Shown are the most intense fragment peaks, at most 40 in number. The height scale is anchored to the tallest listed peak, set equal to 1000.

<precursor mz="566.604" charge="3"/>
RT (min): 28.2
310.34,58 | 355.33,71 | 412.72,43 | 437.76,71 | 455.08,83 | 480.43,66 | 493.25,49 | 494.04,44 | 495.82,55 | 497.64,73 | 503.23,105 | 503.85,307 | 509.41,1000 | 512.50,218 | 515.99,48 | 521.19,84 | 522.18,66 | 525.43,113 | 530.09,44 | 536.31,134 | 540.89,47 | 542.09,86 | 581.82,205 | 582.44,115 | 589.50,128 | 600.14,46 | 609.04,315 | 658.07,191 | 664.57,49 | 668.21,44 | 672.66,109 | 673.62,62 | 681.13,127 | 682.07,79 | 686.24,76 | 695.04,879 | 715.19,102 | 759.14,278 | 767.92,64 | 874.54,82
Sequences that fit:
1. [Carbamidomethyl]-DPNHFRPAGLPEKY | 60%
2. DPNH[Carbamidomethyl]FRPAGLPEKY | 5%
The doubt is over which residue is modified.
Measured neutral mass: 1696.790 Da
Ions assigned under the best match: 310.34 = y2, 412.72 = b6++, 437.76 = y8++, 493.25 = a4, 503.23 = b4-H2O, 509.41 = y13+++, 515.99 = y9++, 521.19 = b4, 525.43 = b9++, 536.31 = y4, 581.82 = b10++, 589.50 = y10++, 658.07 = y11++, 668.21 = b5, 695.04 = b12++, 715.19 = y12++, 759.14 = b13++, 874.54 = y8

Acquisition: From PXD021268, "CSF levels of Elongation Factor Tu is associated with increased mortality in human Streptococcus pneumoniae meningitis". Species: Homo sapiens. CSF protein normalised to 200 µg/ml, pelleted, RapiGest denaturation, DTT/iodoacetamide, trypsin digestion; nano RPLC C18 (60 or 180 min gradients) on LTQ Orbitrap Velos, positive mode, data-dependent Top20 CID. The sample: material: cerebrospinal fluid; clinical group: pneumococcal meningitis; time: hospital admission, before antibiotics. enzyme=trypsin. The technique used to fragment the peptides was CID. Fragment m/z values are accurate only to about 0.5.